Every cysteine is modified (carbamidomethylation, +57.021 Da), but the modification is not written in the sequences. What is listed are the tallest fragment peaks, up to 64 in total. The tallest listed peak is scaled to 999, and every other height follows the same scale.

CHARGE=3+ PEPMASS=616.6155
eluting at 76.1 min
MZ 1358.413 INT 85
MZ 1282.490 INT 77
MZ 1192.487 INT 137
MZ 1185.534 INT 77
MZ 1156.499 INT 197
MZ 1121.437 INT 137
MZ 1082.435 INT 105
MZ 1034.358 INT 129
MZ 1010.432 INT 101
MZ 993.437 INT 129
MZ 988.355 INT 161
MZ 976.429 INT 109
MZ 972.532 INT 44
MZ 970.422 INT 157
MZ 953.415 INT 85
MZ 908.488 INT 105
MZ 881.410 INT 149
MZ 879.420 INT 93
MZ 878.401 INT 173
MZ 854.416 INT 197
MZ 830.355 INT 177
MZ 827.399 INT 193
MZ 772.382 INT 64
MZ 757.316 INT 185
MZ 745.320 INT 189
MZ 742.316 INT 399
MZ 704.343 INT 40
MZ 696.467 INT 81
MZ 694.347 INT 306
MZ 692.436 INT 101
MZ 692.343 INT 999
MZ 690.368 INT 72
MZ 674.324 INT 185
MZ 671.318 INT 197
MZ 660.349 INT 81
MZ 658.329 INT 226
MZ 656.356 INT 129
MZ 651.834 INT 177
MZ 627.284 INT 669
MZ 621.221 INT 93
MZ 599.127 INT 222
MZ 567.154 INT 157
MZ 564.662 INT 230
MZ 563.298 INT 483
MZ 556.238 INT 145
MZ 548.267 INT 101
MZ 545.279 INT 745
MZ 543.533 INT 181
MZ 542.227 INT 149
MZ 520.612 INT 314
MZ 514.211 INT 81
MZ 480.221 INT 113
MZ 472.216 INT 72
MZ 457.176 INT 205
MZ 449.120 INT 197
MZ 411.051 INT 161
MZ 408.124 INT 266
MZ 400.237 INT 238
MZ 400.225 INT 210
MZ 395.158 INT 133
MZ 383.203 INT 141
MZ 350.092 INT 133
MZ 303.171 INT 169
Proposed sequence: HGFDGLDLDWEYPGAR (99%)
Modified residues: none
Molecular formula: C84H114N22O26
Precursor mass error: -1.5 ppm
Share of listed intensity explained: 38%
Ion assignments: 303.171 y3, 383.203 y4-17, 400.225 y4, 457.176 b4, 514.211 b5, 563.298 y5, 627.284 b6, 674.324 y6-18, 692.343 y6, 742.316 b7, 745.320 y13-17^2, 878.401 y7, 970.422 b9, 976.429 y8-17, 993.437 y8, 1156.499 b10

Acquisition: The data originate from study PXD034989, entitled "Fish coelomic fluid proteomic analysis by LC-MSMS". Peptides were produced with trypsin as the protease. Instrument for these spectra: timsTOF Pro.